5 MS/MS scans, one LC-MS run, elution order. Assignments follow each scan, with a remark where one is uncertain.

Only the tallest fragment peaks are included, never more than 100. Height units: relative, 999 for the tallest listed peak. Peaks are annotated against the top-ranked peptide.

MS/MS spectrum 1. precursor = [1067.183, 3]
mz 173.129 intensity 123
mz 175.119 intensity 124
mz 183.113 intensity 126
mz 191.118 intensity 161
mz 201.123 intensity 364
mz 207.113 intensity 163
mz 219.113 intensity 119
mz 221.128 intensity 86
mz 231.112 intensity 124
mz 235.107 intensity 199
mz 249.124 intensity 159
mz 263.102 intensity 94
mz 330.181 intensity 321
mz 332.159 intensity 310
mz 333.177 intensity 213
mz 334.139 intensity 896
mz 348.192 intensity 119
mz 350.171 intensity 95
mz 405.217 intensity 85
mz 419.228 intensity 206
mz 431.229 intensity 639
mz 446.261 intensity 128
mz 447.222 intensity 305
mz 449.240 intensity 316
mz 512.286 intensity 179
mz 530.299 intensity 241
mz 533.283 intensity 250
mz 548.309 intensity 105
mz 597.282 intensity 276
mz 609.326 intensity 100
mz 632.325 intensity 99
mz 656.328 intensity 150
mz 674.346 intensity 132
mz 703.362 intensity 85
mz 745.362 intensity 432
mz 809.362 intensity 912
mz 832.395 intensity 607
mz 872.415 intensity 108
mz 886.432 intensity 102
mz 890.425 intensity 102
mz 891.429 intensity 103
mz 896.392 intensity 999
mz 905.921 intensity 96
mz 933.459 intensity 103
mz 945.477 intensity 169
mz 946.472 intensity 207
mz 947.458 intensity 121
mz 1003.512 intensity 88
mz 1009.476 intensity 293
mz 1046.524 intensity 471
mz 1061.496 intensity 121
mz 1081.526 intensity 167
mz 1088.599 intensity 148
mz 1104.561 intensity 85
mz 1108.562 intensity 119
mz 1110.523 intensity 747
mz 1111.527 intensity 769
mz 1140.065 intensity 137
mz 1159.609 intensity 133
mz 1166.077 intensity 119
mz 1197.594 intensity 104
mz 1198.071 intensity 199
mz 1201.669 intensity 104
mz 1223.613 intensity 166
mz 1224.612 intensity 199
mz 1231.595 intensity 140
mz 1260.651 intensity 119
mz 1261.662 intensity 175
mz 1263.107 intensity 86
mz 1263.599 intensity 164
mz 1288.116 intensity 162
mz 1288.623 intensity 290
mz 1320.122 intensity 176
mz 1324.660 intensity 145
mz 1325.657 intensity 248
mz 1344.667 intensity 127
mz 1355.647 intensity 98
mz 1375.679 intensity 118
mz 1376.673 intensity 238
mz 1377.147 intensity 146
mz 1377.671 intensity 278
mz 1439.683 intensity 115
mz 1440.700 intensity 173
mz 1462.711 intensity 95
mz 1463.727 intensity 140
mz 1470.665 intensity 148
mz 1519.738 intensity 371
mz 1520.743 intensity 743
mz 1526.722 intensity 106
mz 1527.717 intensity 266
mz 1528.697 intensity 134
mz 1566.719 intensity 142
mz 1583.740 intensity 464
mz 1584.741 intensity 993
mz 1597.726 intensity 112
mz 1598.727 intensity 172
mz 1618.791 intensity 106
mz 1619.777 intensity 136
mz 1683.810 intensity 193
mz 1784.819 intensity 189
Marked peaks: 333.177: y3 +GEK | 446.261: y4 +I | 609.326: y5 +Y | 1140.065: y21^2+ | 1197.594: y22^2+ +D | 1263.107: y23^2+ +M | 1320.122: y24^2+ +N | 1376.673: y25^2+ +I | 219.113: b2 +AF | 334.139: b3 +D | 447.222: b4 +I | 674.346: b6 +IN | 1377.147: b25^2+ | 1526.722: b28^2+ +IGE | 1263.599: y11-18 | 1288.116: y24-64^2+ | 1344.667: y25-64^2+ | 191.118: a2 | 419.228: a4 | 1288.623: y24-64^2+ iso1
Putative IDs:
- AFDIINMDGTVVIGEGERDEAPM(+15.99)LYIGEK isolated at M+1 (highly likely, 85%)
Chemical formula: C139H220N34O48S2
Calculated monoisotopic mass: 3197.5261 Da
Bonds covered: 11 of 28
Order taken from the database: A1-F2, G9-L24, G27-E28

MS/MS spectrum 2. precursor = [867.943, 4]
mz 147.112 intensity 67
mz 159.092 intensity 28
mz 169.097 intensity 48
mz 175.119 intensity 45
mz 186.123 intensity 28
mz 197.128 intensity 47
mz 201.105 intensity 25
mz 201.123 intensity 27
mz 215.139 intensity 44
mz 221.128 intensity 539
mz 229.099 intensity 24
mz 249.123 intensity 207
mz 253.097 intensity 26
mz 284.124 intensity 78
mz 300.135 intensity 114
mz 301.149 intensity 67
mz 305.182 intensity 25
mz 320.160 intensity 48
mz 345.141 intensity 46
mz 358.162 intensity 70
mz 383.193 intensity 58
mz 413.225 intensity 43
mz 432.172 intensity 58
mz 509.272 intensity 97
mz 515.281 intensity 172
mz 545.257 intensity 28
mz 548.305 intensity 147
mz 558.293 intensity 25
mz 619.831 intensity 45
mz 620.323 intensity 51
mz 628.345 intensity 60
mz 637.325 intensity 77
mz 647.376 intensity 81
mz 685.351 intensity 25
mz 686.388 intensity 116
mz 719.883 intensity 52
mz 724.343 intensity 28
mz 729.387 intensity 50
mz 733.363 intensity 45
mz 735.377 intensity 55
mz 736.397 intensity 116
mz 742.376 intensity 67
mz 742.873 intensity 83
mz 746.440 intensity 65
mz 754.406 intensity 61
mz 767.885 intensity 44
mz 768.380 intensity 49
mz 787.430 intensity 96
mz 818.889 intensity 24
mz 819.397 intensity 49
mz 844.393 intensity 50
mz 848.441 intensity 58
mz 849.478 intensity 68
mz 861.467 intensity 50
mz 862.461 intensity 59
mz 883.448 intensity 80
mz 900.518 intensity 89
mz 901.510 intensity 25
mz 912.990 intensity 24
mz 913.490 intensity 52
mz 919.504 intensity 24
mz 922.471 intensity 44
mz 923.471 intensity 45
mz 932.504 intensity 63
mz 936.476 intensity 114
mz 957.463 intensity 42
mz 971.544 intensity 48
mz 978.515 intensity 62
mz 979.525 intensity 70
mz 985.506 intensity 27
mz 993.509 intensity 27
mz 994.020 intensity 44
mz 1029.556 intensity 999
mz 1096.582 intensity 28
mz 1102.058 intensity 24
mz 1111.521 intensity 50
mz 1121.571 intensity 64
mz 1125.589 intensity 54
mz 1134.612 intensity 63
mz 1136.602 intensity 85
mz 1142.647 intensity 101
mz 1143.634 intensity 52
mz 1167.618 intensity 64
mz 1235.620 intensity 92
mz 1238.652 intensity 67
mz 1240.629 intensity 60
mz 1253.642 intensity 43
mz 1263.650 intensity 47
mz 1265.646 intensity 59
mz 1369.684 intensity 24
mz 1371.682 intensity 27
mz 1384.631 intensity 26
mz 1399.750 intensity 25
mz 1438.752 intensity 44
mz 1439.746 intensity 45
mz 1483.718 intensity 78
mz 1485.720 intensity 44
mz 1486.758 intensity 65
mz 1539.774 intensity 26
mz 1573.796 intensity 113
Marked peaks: 147.112: y1 +K | 548.305: y4 +SK(+57.02)E | 647.376: y5 +V | 746.440: y6 +V | 861.467: y7 +D | 932.504: y8 +A | 1029.556: y9 +P | 515.281: y9^2+ | 1142.647: y10 +I | 1399.750: y12 +EQ | 1486.758: y13 +S | 1573.796: y14 +S | 993.509: y18^2+ | 936.476: y26^3+ | 249.123: b2 +TF | 320.160: b3 +A | 733.363: b7 | 1096.582: b10 +LHI | 1167.618: b11 +A | 1238.652: b12 +A | 619.831: b12^2+ | 1369.684: b13 +M | 685.351: b13^2+ | 1483.718: b14 +N | 742.376: b14^2+ | 735.377: y13-17^2+ | 221.128: a2 | 169.097: internal-PA | 201.105: internal-PM-28 | 201.123: internal-IS | 229.099: internal-PM | 284.124: internal-PAD | 300.135: internal-PMA | 345.141: internal-SEQ | 383.193: internal-PADV | 432.172: internal-SSEQ | 742.873: b14^2+ iso1 | 994.020: y18^2+ iso1
Putative IDs:
- TFAQDVALHIAAMNPMAISSEQIPADVVSK(+57.02)EK (more likely than not, 70%)

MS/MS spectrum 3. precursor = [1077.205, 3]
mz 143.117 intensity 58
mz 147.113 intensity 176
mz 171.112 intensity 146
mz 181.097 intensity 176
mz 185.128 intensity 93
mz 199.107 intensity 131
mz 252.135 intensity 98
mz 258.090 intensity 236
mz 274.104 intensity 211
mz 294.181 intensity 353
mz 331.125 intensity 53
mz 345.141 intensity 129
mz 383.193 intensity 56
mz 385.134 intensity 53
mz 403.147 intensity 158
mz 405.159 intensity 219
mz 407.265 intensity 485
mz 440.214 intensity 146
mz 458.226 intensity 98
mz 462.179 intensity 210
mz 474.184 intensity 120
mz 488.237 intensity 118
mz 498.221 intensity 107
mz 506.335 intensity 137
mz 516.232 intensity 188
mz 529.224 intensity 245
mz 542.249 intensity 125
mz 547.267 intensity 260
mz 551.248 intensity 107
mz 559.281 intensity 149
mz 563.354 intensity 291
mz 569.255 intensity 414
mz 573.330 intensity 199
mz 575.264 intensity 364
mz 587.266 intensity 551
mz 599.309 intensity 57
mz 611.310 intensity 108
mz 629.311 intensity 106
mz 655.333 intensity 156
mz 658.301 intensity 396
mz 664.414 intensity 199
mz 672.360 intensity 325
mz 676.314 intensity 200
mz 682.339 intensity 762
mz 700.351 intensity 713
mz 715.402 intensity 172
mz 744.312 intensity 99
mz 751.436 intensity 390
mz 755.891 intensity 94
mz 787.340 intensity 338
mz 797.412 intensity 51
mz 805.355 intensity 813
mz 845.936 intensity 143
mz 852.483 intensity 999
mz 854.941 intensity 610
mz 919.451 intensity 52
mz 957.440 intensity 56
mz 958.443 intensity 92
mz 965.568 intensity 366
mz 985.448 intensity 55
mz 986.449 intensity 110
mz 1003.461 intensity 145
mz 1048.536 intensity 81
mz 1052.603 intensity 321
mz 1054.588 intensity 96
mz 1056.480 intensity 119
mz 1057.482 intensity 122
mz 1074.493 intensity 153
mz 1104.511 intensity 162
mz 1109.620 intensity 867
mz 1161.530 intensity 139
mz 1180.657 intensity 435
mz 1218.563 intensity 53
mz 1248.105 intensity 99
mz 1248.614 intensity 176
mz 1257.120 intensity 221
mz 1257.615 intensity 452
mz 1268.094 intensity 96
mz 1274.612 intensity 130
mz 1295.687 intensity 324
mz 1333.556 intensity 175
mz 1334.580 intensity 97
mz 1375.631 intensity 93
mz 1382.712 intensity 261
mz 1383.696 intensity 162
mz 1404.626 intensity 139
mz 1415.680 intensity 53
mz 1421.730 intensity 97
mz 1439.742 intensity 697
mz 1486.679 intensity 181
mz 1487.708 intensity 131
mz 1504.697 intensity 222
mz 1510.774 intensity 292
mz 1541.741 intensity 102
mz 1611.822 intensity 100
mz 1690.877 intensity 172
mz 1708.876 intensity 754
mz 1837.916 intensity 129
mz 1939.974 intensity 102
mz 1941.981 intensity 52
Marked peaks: 147.113: y1 +K | 294.181: y2 +F | 407.265: y3 +L | 506.335: y4 +V | 563.354: y5 +G | 751.436: y7 +ST | 852.483: y8 +T | 965.568: y9 +I | 1052.603: y10 +S | 1109.620: y11 +G | 1180.657: y12 +A | 1295.687: y13 +D | 1382.712: y14 +S | 1439.742: y15 +G | 1510.774: y16 +A | 755.891: y16^2+ | 1611.822: y17 +T | 1708.876: y18 +P | 854.941: y18^2+ | 1837.916: y19 +E | 1257.120: y25^2+ | 185.128: b2 +LA | 1421.730: y15-18 | 797.412: y17-18^2+ | 1690.877: y18-18 | 845.936: y18-18^2+ | 1248.105: y25-18^2+ | 143.117: internal-GL-28 | 171.112: internal-GL | 181.097: internal-PT-18 | 199.107: internal-PT | 258.090: internal-PC(+57.02) | 274.104: internal-SDA | 331.125: internal-AGSD | 405.159: internal-PC(+57.02)F | 462.179: internal-PC(+57.02)FG | 529.224: internal-PTAGSD | 575.264: internal-PC(+57.02)FGL | 676.314: internal-PC(+57.02)FGLT | 1248.614: y25-18^2+ iso1 | 1257.615: y25^2+ iso1
Putative IDs:
- LATGEEIPC(+57.02)FGLTEPTAGSDAGSITSTGVLFK isolated at M+3 (almost certain, 99%)
Chemical formula: C141H224N34O50S
Calculated monoisotopic mass: 3225.5751 Da
Bonds covered: 20 of 31
Order taken from the database: L1-A2, T3-I7, P8-T13, S26-T27

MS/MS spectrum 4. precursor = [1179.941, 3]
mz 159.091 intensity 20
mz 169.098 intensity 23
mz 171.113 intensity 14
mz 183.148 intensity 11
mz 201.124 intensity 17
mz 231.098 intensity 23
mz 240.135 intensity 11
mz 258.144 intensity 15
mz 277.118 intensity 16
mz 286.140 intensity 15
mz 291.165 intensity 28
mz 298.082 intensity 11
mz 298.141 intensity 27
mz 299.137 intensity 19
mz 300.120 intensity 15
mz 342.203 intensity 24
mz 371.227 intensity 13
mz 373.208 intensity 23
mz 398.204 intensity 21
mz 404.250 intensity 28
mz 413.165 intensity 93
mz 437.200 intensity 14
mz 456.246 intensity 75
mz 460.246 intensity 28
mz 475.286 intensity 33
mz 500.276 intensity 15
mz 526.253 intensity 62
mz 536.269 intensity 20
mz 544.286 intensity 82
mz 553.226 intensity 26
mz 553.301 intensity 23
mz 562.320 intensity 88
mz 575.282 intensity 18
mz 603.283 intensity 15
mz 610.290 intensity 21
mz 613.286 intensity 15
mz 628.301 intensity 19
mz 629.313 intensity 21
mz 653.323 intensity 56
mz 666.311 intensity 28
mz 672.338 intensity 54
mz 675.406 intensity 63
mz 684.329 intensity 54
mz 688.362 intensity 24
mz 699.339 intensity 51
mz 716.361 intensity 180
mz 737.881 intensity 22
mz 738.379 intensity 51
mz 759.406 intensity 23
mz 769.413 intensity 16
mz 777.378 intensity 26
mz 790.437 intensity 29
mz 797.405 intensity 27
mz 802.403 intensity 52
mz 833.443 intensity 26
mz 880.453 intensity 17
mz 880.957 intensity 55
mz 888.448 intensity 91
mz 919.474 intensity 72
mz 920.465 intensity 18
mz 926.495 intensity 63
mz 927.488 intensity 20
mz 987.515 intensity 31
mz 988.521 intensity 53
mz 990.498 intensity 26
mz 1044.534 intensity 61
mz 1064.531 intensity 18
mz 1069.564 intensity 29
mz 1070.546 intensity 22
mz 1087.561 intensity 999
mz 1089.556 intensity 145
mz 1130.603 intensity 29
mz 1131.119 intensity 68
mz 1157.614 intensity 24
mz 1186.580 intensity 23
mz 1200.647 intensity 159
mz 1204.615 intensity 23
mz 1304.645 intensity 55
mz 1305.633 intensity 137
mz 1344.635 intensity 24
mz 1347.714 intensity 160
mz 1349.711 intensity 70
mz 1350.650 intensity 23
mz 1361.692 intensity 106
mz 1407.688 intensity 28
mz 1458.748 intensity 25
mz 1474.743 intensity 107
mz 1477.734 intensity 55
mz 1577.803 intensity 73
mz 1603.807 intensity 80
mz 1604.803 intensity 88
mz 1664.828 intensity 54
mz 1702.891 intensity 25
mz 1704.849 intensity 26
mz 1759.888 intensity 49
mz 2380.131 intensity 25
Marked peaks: 291.165: y3 +GSK | 404.250: y4 +L | 475.286: y5 +A | 562.320: y6 +S | 675.406: y7 +L | 790.437: y8 +D | 919.474: y9 +E | 460.246: y9^2+ | 990.498: y10 +A | 1087.561: y11 +P | 544.286: y11^2+ | 1200.647: y12 +I | 1347.714: y13 +F | 1577.803: y15 +TE | 1664.828: y16 +S | 342.203: b3 +ILD | 456.246: b4 +N | 553.301: b5 +P | 716.361: b6 +Y | 926.495: b8 +PL | 1304.645: b12 | 1361.692: b13 +G | 1474.743: b14 +I | 1603.807: b15 +E | 1702.891: b16 +V | 1759.888: b17 +G | 1069.564: y11-18 | 1070.546: y11-17 | 1458.748: y14-18 | 880.453: y17-18^2+ | 880.957: y17-17^2+ | 536.269: b5-17 | 699.339: b6-17 | 1186.580: b11-17 | 1344.635: b13-17 | 688.362: a6 | 169.098: internal-PA | 171.113: internal-LG | 201.124: internal-LS | 231.098: internal-TE | 240.135: internal-GLS-18 | 258.144: internal-GLS | 277.118: internal-EF | 286.140: internal-EVG | 298.141: internal-PAE | 413.165: internal-PAED | 526.253: internal-PAEDL | 613.286: internal-PAEDLS | 1604.803: b15 iso1
Putative IDs:
- ILDNPYPLGGYTGIEVGLSTEFIPAEDLSALGSK isolated at M+1 (almost certain, 99%)
Chemical formula: C161H250N36O53
Calculated monoisotopic mass: 3535.7974 Da
Bonds covered: 24 of 33
Order taken from the database: I1-D3, P7-L8, G9-T12, T20-E21, G32-K34

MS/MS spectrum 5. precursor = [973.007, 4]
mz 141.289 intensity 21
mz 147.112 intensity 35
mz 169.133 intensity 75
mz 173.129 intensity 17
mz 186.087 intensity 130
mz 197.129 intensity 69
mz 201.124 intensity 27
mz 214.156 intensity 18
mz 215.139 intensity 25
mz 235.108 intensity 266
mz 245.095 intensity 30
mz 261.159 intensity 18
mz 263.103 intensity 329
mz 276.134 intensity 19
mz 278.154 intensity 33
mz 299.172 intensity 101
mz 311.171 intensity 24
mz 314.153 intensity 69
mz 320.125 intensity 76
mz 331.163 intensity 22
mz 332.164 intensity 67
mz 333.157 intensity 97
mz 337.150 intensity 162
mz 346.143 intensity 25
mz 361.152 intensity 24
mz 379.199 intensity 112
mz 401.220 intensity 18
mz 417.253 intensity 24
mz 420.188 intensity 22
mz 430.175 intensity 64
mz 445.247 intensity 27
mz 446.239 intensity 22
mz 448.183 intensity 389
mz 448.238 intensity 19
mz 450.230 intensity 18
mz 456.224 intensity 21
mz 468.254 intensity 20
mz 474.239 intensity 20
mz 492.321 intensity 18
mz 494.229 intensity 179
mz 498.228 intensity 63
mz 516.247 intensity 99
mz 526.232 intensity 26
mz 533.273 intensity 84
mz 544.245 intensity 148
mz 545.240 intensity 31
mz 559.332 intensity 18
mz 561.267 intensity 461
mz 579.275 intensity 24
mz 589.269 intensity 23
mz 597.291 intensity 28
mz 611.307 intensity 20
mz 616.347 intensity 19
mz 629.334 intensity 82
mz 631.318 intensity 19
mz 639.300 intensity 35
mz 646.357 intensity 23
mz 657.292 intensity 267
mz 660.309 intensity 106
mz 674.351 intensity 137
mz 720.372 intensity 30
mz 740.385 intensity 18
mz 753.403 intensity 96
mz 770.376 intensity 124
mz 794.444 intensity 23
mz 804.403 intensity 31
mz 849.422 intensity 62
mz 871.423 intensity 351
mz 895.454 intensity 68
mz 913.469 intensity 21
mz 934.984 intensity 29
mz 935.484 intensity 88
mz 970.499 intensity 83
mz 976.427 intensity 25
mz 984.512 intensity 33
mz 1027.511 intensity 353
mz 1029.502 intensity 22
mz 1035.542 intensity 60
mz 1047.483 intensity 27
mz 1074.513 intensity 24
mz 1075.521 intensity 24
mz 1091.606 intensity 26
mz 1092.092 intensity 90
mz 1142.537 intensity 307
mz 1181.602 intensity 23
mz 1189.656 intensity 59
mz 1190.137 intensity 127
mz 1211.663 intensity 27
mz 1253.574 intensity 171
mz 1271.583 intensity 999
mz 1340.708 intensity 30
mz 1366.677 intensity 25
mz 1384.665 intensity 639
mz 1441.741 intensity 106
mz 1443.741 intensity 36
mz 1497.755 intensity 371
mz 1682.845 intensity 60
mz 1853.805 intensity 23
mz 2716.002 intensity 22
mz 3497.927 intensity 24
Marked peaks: 147.112: y1 +K | 261.159: y2 +N | 616.347: y5 +QNL | 753.403: y6 +H | 1211.663: y10 | 1340.708: y11 +E | 1441.741: y12 +T | 934.984: y16^2+ | 984.512: y17^2+ +V | 1189.656: y21^2+ | 201.124: b2 +IS | 332.164: b3 +M | 445.247: b4 +I | 720.372: b6 +FQ | 849.422: b7 +E | 314.153: b3-18 | 173.129: a2 | 417.253: a4 | 935.484: y16^2+ iso1
Putative IDs:
- ISMIFQEPM(+15.99)TSLNPVLTVADQITETLMLHQNLNK isolated at M+3 (more likely than not, 70%)
- ISMIFQEPM(+15.99)TSLNPVLTVADQ(+0.98)ITETLMLHQNLNK isolated at M+2 (less likely, 15%)
Either deamidation, or the instrument picked a heavier isotope.

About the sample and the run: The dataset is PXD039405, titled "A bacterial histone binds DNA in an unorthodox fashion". The digesting enzyme was trypsin. Fragmented using HCD.